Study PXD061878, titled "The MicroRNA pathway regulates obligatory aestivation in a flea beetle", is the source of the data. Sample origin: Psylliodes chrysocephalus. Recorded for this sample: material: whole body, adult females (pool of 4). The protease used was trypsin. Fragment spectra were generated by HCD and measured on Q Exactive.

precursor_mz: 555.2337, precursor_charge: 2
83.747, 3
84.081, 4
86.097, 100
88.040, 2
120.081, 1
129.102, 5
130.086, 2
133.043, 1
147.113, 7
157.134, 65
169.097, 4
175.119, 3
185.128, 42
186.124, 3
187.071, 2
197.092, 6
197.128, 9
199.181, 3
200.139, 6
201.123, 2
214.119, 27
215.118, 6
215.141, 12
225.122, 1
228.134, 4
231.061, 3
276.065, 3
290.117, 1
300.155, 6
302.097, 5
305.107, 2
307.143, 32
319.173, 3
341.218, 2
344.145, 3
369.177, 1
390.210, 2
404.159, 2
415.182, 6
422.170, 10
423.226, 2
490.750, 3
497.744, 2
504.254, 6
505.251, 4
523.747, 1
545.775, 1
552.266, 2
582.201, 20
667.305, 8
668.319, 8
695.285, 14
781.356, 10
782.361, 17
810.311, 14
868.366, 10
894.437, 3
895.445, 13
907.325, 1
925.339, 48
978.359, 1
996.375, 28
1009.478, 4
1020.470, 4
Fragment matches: 86.097 -> imm L/I | 157.134 -> a2 | 925.339 -> y7 | 185.128 -> b2 | 307.143 -> y2 | 996.375 -> y8 | 582.201 -> y4 | 695.285 -> y5 | 810.311 -> y6 | 422.170 -> y3 | 147.113 -> y1 | 415.182 -> b4 | 300.155 -> b3 | 302.097 -> ADD internal | 129.102 -> y1-H2O | 84.081 -> imm K-NH3 | 344.145 -> DDL internal | 276.065 -> C[Carbamidomethyl]D internal | 231.061 -> DD internal | 130.086 -> y1-NH3 | 88.040 -> imm D | 404.159 -> y3-H2O | 187.071 -> AD internal | 978.359 -> y8-H2O | 290.117 -> y2-NH3 | 907.325 -> y7-H2O | 133.043 -> imm C(cam)
Assignment: LADDLC[Carbamidomethyl]DC[Carbamidomethyl]K
Match confidence: 99%
Could also be: nothing close
Elemental formula: C43H72N12O18S2
Calculated mass: 1108.4529 Da
Mass error: -0.0 ppm
Intensity explained: 68%
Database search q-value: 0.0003
From protein: Paramyosin (PSYICH_LOCUS13448, A0A9P0GES1)
Protein's organism: Psylliodes chrysocephalus
Precursor neutral mass: 1108.453 Da
Residues whose order the peaks leave open: none